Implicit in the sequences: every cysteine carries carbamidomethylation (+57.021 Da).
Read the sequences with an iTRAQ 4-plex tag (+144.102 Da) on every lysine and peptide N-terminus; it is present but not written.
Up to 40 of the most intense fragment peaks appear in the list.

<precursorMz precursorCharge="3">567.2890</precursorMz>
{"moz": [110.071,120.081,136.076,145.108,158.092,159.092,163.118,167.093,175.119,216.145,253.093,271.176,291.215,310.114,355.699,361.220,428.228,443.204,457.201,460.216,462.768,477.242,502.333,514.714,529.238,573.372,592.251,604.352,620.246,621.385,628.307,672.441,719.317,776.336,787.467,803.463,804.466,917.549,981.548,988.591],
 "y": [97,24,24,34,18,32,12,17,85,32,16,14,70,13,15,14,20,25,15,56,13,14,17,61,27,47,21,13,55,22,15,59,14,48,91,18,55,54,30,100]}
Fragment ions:
  110.071 H immonium
  145.108 cleaved tag
  158.092 y1-NH3
  175.119 y1
  216.145 b1
  253.093 internal-HD
  271.176 y2-NH3
  310.114 internal-GHD
  457.201 b7(2+)
  460.216 b3
  462.768 y8(2+)
  502.333 y4
  514.714 b8(2+)
  573.372 y5
  592.251 a4
  620.246 b4
  672.441 y6
  719.317 b5
  776.336 b6
  787.467 y7
  981.548 y9
Match: AT(fo)DCVGHDVATLLR [good]
Modifications: formylation on T2 | Elemental formula: C68[13C]3H118N21[15N]O24S | Precursor mass error: -1.7 ppm | Cleavages seen: 10 of 13 | From protein: Hexokinase-1 (Hk1, P17710) | Position in protein: 681-694 | Organism: Mus musculus | Precursor neutral mass: 1698.845 Da | Residues the ladder does not order: T2-D3, T11-L13

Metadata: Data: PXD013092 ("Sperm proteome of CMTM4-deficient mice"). The sample comes from Mus musculus. Conditions of this sample: material: sperm; itraq mix: Cmtm4 knockout and wild type. Enzyme: trypsin. Acquired on Q Exactive.